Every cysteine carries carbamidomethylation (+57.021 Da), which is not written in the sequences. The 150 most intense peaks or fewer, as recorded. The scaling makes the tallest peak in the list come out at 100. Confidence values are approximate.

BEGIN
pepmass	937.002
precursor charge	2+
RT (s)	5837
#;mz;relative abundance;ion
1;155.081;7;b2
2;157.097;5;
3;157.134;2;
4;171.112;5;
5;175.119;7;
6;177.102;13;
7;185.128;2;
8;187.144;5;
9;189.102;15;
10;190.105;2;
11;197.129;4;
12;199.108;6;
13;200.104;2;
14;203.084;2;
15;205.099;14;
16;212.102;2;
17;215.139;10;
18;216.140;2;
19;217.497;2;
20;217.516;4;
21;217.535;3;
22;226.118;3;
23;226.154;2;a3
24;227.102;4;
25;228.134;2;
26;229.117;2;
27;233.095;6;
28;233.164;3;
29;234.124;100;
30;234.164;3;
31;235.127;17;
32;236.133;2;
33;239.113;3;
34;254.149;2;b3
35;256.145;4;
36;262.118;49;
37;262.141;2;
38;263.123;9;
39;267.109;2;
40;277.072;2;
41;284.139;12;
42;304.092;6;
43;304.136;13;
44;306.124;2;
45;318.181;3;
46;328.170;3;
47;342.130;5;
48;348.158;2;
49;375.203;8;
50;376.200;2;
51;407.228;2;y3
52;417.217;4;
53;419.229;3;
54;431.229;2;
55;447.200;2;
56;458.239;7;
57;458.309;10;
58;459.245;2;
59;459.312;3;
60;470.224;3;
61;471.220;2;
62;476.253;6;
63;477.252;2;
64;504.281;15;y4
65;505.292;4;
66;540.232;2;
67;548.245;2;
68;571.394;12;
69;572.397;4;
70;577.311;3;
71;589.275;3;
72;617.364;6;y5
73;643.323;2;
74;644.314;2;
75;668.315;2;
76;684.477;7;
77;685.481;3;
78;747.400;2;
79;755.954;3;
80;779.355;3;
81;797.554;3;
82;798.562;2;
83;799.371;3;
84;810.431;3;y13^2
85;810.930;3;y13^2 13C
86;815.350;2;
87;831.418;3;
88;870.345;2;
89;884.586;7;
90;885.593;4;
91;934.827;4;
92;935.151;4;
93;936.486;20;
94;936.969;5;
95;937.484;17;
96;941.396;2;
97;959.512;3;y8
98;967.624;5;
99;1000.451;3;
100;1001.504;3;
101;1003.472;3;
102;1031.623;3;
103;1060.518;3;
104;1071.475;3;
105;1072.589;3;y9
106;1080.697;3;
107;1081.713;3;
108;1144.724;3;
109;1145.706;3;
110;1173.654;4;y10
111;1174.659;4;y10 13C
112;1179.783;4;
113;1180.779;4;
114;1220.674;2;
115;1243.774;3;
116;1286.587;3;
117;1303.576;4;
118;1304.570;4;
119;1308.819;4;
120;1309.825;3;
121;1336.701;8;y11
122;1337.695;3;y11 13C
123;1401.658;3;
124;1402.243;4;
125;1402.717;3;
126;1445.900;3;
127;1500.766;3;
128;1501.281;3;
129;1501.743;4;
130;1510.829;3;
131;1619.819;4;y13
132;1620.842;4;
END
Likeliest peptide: GPVPWYTINLDLPPYK
P(correct): 0.90
Not ruled out: none found
Calculated mass: 1871.9822 Da
Bond coverage: 9 of 15
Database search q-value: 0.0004
Protein: Acid ceramidase (ASAH1, Q17QB3)
Location: 45-60
Neutral mass: 1871.989 Da
Order taken from the database: G1-P2, P4-W5, N9-D11, P14-K16

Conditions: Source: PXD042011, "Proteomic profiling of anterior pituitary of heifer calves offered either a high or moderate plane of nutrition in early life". The biological source of the sample is Bos taurus. Proteolysis was carried out with trypsin. Fragmentation was carried out by HCD, with Q Exactive HF as the instrument.